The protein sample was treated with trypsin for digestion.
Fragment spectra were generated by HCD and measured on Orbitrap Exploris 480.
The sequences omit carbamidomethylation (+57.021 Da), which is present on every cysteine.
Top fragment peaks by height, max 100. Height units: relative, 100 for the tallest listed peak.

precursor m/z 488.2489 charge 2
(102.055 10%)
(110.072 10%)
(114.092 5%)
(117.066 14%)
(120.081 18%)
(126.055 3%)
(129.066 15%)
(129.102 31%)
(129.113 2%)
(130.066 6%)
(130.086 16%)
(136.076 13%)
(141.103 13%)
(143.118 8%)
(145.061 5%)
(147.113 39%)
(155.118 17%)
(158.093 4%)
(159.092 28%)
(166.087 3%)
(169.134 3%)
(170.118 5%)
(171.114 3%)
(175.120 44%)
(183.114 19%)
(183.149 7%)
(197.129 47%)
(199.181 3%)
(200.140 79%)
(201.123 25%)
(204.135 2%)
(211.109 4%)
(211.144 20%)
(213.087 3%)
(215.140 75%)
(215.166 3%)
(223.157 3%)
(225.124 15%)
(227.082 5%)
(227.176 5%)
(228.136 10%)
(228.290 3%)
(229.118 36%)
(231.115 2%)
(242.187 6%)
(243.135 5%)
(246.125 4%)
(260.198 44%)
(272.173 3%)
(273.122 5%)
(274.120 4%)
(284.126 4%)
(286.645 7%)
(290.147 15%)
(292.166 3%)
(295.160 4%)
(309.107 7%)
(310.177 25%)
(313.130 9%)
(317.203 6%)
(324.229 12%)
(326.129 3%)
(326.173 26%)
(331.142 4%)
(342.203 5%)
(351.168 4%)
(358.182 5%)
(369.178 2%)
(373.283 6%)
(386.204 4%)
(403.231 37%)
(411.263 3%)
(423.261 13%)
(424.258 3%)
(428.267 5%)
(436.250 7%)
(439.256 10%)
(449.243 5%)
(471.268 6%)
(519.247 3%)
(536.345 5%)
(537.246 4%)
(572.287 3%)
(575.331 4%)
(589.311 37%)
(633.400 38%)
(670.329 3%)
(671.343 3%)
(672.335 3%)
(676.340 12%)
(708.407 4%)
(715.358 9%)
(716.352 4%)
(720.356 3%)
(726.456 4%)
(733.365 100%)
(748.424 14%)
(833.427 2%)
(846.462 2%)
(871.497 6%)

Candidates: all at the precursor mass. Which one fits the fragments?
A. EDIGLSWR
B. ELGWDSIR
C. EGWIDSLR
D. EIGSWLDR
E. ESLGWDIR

Option: D; peptide: EIGSWLDR.

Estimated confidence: firm, 99%
Assigned peaks: 102.055 is a1; 129.113 is R immonium; 158.093 is y1-NH3; 159.092 is W immonium; 175.120 is y1; 215.140 is a2; 225.124 is b2-H2O; 243.135 is b2; 273.122 is y2-NH3; 286.645 is y4-NH3^2; 290.147 is y2; 295.160 is y4^2; 313.130 is internal-GSW-H2O; 331.142 is internal-GSW; 358.182 is y6-H2O^2; 369.178 is b4-H2O; 386.204 is y3-NH3; 403.231 is y3; 572.287 is y4-NH3; 589.311 is y4; 676.340 is y5; 715.358 is y6-H2O; 733.365 is y6